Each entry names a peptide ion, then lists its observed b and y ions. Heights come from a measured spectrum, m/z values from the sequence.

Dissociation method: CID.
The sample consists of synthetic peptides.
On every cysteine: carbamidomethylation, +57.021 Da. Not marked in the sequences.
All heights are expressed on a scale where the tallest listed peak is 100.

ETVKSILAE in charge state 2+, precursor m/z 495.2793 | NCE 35
148.060 (42) <y1>,
219.098 (100) <y2>,
231.098 (4) <b2>,
330.166 (4) <b3>,
332.182 (40) <y3>,
380.234 (7) <y7²⁺>,
386.234 (1) <b7²⁺>,
421.753 (7) <b8²⁺>,
430.758 (3) <y8²⁺>,
445.266 (6) <y4>,
458.261 (4) <b4>,
532.298 (16) <y5>,
658.377 (7) <b6>,
660.393 (19) <y6>,
759.461 (13) <y7>,
771.461 (30) <b7>,
842.498 (37) <b8>

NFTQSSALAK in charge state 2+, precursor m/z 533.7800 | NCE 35
218.150 (5) <y2>,
245.155 (6) <y5²⁺>,
262.119 (33) <b2>,
331.234 (4) <y3>,
352.701 (1) <y7²⁺>,
363.166 (18) <b3>,
402.271 (6) <y4>,
403.224 (6) <y8²⁺>,
476.759 (22) <y9²⁺>,
489.303 (15) <y5>,
491.225 (15) <b4>,
576.335 (45) <y6>,
578.257 (4) <b5>,
665.289 (2) <b6>,
704.394 (36) <y7>,
736.326 (2) <b7>,
805.441 (100) <y8>,
849.410 (4) <b8>,
920.447 (8) <b9>,
952.510 (1) <y9>

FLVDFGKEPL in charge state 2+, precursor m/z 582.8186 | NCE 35
229.155 (57) <y2>,
261.160 (47) <b2>,
358.197 (5) <y3>,
360.228 (16) <b3>,
452.742 (9) <y8²⁺>,
468.745 (2) <b8²⁺>,
475.255 (24) <b4>,
486.292 (7) <y4>,
509.284 (5) <y9²⁺>,
517.271 (39) <b9²⁺>,
543.314 (46) <y5>,
622.324 (19) <b5>,
679.345 (5) <b6>,
690.382 (31) <y6>,
805.409 (58) <y7>,
807.440 (15) <b7>,
904.477 (68) <y8>,
936.483 (100) <b8>

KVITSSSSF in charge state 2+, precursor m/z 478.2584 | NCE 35
166.086 (41) <y1>,
228.171 (7) <b2>,
253.118 (28) <y2>,
340.150 (16) <y3>,
341.255 (83) <b3>,
395.719 (4) <b8²⁺>,
427.182 (26) <y4>,
442.302 (52) <b4>,
514.214 (39) <y5>,
529.334 (34) <b5>,
615.262 (100) <y6>,
616.366 (48) <b6>,
703.398 (33) <b7>,
728.346 (18) <y7>,
790.430 (97) <b8>,
827.415 (5) <y8>

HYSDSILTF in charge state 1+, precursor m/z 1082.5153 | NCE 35
388.162 (2) <b3>,
503.188 (20) <b4>,
590.221 (7) <b5>,
703.305 (45) <b6>,
782.393 (3) <y7>,
816.389 (100) <b7>,
917.436 (92) <b8>,
945.456 (3) <y8>

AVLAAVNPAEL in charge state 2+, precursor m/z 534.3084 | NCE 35
261.145 (4) <y2>,
284.197 (9) <b3>,
332.182 (2) <y3>,
355.234 (7) <b4>,
426.271 (51) <b5>,
429.234 (18) <y4>,
525.340 (100) <b6>,
543.277 (69) <y5>,
639.382 (13) <b7>,
642.346 (7) <y6>,
713.383 (4) <y7>,
736.435 (4) <b8>,
784.420 (11) <y8>,
807.472 (9) <b9>,
936.515 (24) <b10>

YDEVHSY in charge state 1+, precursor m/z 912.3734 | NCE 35
279.098 (2) <b2>,
406.172 (47) <y3>,
408.140 (5) <b3>,
505.241 (11) <y4>,
507.209 (5) <b4>,
634.283 (20) <y5>,
644.267 (90) <b5>,
731.299 (100) <b6>,
749.310 (19) <y6>

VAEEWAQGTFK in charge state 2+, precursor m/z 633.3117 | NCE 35
294.181 (17) <y2>,
300.155 (15) <b3>,
395.229 (15) <y3>,
419.216 (9) <y7²⁺>,
429.198 (30) <b4>,
452.250 (86) <y4>,
483.738 (2) <y8²⁺>,
548.259 (37) <y9²⁺>,
580.309 (58) <y5>,
583.777 (17) <y10²⁺>,
615.277 (68) <b5>,
651.346 (100) <y6>,
686.314 (29) <b6>,
814.373 (34) <b7>,
837.425 (99) <y7>,
871.394 (11) <b8>,
966.468 (52) <y8>,
972.442 (12) <b9>,
1095.510 (48) <y9>,
1119.510 (9) <b10>,
1166.548 (9) <y10>

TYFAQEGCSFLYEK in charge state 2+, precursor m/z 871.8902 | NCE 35
265.118 (6) <b2>,
276.155 (5) <y2>,
412.187 (14) <b3>,
439.219 (27) <y3>,
483.224 (10) <b4>,
552.303 (18) <y4>,
611.282 (8) <b5>,
630.782 (7) <y10²⁺>,
666.300 (2) <y11²⁺>,
699.371 (11) <y5>,
740.325 (100) <b6>,
786.403 (20) <y6>,
797.346 (5) <b7>,
821.366 (3) <y13²⁺>,
946.434 (16) <y7>,
957.377 (6) <b8>,
1003.455 (81) <y8>,
1044.409 (4) <b9>,
1132.498 (58) <y9>,
1191.478 (8) <b10>,
1260.557 (36) <y10>,
1304.562 (20) <b11>,
1331.594 (33) <y11>,
1467.625 (14) <b12>,
1478.662 (14) <y12>,
1596.667 (10) <b13>

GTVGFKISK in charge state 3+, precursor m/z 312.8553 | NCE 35
159.076 (10) <b2>,
174.118 (1) <y3²⁺>,
234.145 (1) <y2>,
295.668 (2) <b6²⁺>,
340.211 (28) <y6²⁺>,
347.229 (3) <y3>,
389.745 (100) <y7²⁺>,
395.727 (1) <b8²⁺>,
440.269 (2) <y8²⁺>

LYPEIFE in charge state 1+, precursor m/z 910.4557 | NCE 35
408.213 (2) <y3>,
503.250 (5) <b4>,
616.334 (30) <b5>,
634.308 (100) <y5>,
763.403 (31) <b6>

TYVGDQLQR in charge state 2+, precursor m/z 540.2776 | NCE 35
175.119 (4) <y1>,
265.118 (55) <b2>,
303.178 (8) <y2>,
364.187 (19) <b3>,
408.222 (42) <y7²⁺>,
416.262 (6) <y3>,
421.208 (4) <b4>,
489.754 (7) <y8²⁺>,
544.320 (1) <y4>,
659.347 (10) <y5>,
664.294 (3) <b6>,
716.369 (78) <y6>,
777.378 (6) <b7>,
815.437 (100) <y7>,
905.436 (6) <b8>

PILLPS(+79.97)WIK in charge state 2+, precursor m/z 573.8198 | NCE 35
211.144 (6) <b2>,
324.228 (8) <b3>,
437.312 (8) <b4>,
446.276 (1) <y3>,
525.293 (100) <y8²⁺>,
534.365 (1) <b5>,
613.275 (4) <y4>,
710.327 (9) <y5>,
823.411 (5) <y6>,
936.495 (11) <y7>